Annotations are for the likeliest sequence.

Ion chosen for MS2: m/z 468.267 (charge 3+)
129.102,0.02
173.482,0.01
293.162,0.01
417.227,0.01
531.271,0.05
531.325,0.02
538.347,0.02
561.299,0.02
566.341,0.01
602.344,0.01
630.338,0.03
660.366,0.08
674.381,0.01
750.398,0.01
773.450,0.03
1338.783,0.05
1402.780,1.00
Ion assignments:
ion	m/z
b3	417.227
b4	531.271
y4	531.325
b5-64	566.341
a5	602.344
b5	630.338
y5	660.366
y6	773.450
precursor	1402.780
Best hit: RLM[Oxidation]NVIEKERV
Match confidence: 0.99
Not ruled out: none
Modifications: oxidation on M3
Chemical formula: C59H107N19O18S
Intensity explained: 89%
Bond coverage: 5 of 10
Taxon: Homo sapiens
Observed mass: 1401.779 Da

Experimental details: Organism: Homo sapiens. These peptides were analyzed without prior protease digestion. The instrument in this experiment was Orbitrap Fusion.